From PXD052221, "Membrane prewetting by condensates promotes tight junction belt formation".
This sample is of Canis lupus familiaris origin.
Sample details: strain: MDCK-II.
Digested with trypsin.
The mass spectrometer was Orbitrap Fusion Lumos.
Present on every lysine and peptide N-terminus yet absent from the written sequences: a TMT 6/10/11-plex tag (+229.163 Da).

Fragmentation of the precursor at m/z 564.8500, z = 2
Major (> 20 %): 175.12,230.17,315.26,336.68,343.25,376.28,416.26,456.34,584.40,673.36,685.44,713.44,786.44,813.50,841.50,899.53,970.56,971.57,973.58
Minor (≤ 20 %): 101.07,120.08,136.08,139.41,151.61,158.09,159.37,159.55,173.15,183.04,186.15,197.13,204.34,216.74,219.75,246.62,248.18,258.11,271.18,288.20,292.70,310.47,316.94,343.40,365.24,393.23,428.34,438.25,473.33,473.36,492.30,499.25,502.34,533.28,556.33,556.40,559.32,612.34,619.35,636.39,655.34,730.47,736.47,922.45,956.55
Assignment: LIQEQLR
Conf.: 80%
Alternatives: LIQEQIR (confidence 15%)
Leucine and isoleucine cannot be told apart here.
Observed mass: 1127.685 Da
Fragment ions for the first candidate: 175.12 -> y1+, 288.20 -> y2+, 416.26 -> y3+, 673.36 -> y5+, 786.44 -> y6+, 343.25 -> b1+, 456.34 -> b2+, 584.40 -> b3+, 713.44 -> b4+, 841.50 -> b5+, 158.09 -> y1-NH3+, 271.18 -> y2-NH3+, 315.26 -> a1+, 428.34 -> a2+, 556.40 -> a3+, 685.44 -> a4+, 813.50 -> a5+, 556.33 -> prec-NH3++, 258.11 -> internal QE, 499.25 -> internal IQEQ, 101.07 -> imm Q, 230.17 -> intact tag